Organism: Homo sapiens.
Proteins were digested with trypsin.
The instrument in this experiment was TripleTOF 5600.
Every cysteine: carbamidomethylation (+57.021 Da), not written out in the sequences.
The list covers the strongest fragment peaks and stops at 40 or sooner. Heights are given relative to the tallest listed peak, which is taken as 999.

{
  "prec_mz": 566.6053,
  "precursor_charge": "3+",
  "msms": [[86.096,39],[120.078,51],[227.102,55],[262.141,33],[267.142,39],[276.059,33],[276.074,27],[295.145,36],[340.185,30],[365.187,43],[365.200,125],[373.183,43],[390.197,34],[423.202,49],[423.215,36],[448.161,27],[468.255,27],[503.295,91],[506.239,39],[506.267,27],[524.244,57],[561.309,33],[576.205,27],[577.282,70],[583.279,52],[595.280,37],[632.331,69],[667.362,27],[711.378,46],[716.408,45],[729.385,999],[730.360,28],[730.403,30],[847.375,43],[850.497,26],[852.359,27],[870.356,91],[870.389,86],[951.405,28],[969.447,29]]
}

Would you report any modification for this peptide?
Nope.

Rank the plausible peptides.
FFQTACDVPELQDK (secure)

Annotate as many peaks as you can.
immonium L/I (86.096); immonium F (120.078); int. PE (227.102); y2 (262.141); b2 (295.145); int. PEL (340.185); y6 2+ (365.187); y3 (390.197); b3 (423.202); b4-H2O (506.239); b4 (524.244); b5-H2O (577.282); b5 (595.280); y5 (632.331); y6-H2O (711.378); y6 (729.385); b7 (870.356); b8-H2O (951.405)

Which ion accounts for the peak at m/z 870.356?
m/z 870.356 is b7: the first 7 residues (FFQTACD), charge 1+.

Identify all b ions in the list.
b2, b3, b4, b5 and b7.

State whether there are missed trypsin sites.
Missed cleavages: none.

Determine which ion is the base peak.
Peak m/z 729.385 -> y6: the last 6 residues (PELQDK), charge 1+.